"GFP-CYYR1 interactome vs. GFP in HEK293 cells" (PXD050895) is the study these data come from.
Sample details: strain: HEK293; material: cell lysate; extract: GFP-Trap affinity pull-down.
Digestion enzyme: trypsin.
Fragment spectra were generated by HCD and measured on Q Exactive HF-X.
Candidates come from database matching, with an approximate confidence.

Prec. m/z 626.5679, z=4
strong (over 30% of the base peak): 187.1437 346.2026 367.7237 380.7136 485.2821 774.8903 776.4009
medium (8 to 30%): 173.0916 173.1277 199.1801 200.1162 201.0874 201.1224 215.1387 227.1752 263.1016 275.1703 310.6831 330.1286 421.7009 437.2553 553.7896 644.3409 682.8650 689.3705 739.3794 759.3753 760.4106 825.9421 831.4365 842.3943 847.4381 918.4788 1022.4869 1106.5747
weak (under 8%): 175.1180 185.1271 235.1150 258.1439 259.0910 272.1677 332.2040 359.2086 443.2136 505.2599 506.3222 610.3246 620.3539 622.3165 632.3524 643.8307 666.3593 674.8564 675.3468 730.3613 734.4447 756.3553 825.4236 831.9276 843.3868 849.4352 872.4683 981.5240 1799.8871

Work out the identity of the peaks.
- y2, 275.1703
- y5, 622.3165
- y6, 759.3753
- y7, 872.4683
- y8++, 505.2599
- y9, 1106.5747
- y9++, 553.7896
- y10++, 610.3246
- y11++, 674.8564
- y12++, 739.3794
- y13++, 774.8903
- y14++, 831.4365
- b4, 506.3222
- b5, 620.3539
- b5++, 310.6831
- b6++, 346.2026
- b7, 842.3943
- b7++, 421.7009
- y2-NH3, 258.1439
- y12-H2O++, 730.3613
- int(AEE), 330.1286
- int(LAEE), 443.2136

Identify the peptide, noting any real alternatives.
{"HRLVNAC[Trioxidation]LAEELPHIHAFEQK": "90%"}

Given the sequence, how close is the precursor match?
The mass error is -0.5 ppm, as the calculated m/z is 626.5682.

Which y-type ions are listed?
y2, y5, y6, y7, y8, y9, y10, y11, y12, y13 and y14.